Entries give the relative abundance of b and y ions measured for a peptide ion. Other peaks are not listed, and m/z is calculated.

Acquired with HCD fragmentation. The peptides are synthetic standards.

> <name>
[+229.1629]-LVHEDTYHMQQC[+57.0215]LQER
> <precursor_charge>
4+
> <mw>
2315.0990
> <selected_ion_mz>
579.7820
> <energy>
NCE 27
175.119, 0.22 y1
290.194, 1.00 b3++
304.162, 0.15 y2
343.254, 0.15 b1
353.171, 0.07 y5++
354.716, 0.42 b4++
408.879, 0.40 b8+++
412.229, 0.32 b5++
432.220, 0.41 y3
442.323, 0.91 b2
452.559, 0.17 b9+++
462.753, 0.13 b6++
481.230, 0.06 y7++
495.245, 0.92 b10+++
537.931, 0.45 b11+++
544.285, 0.30 b7++
545.304, 0.48 y4
546.750, 0.21 y8++
591.275, 0.13 b12+++
612.814, 0.98 b8++
615.279, 0.13 y9++
625.602, 0.20 y14+++
678.334, 0.29 b9++
705.335, 0.67 y5
742.364, 0.25 b10++
747.335, 0.19 y11++
804.848, 0.31 y12++
806.393, 0.17 b11++
833.393, 0.60 y6
869.370, 0.51 y13++
886.408, 0.06 b12++
961.452, 0.32 y7
1087.562, 0.15 b7
1092.492, 0.07 y8

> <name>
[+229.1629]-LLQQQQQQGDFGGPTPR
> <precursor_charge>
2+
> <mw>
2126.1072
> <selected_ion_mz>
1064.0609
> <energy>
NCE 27
175.119, 0.04 y1
272.172, 0.20 y2
343.254, 0.43 b1
373.219, 0.01 y3
456.338, 0.41 b2
470.272, 0.08 y4
527.294, 0.09 y5
584.315, 0.12 y6
584.397, 0.31 b3
712.456, 0.21 b4
731.383, 1.00 y7
772.366, 0.01 y14++
836.395, 0.01 y15++
840.514, 0.17 b5
846.410, 0.03 y8
892.937, 0.03 y16++
903.432, 0.13 y9
968.573, 0.12 b6
1031.490, 0.10 y10
1096.631, 0.10 b7
1159.549, 0.08 y11
1224.690, 0.07 b8
1281.711, 0.01 b9
1287.608, 0.05 y12
1396.738, 0.24 b10
1415.666, 0.05 y13
1543.725, 0.06 y14
1600.828, 0.01 b12
1657.850, 0.02 b13
1671.783, 0.04 y15

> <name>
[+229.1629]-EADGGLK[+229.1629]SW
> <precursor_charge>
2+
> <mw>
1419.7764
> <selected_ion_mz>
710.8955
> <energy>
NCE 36
292.129, 0.01 y2
359.213, 0.41 b1
430.250, 0.16 b2
545.277, 1.00 b3
565.335, 0.28 b7++
602.298, 0.11 b4
608.851, 0.19 b8++
649.387, 0.24 y3
659.320, 0.27 b5
762.471, 0.06 y4
772.404, 0.24 b6
819.493, 0.07 y5
876.514, 0.87 y6
991.541, 0.19 y7
1062.578, 0.34 y8

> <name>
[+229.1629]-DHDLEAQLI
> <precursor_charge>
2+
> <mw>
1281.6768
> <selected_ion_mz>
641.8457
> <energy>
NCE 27
132.102, 0.02 y1
245.186, 0.10 y2
355.687, 0.03 b4++
373.245, 0.02 y3
420.208, 0.18 b5++
455.727, 0.25 b6++
482.256, 0.01 b2
519.756, 1.00 b7++
576.298, 0.30 b8++
597.283, 0.04 b3
710.367, 0.05 b4
839.410, 0.08 b5
910.447, 0.13 b6
1038.505, 0.10 b7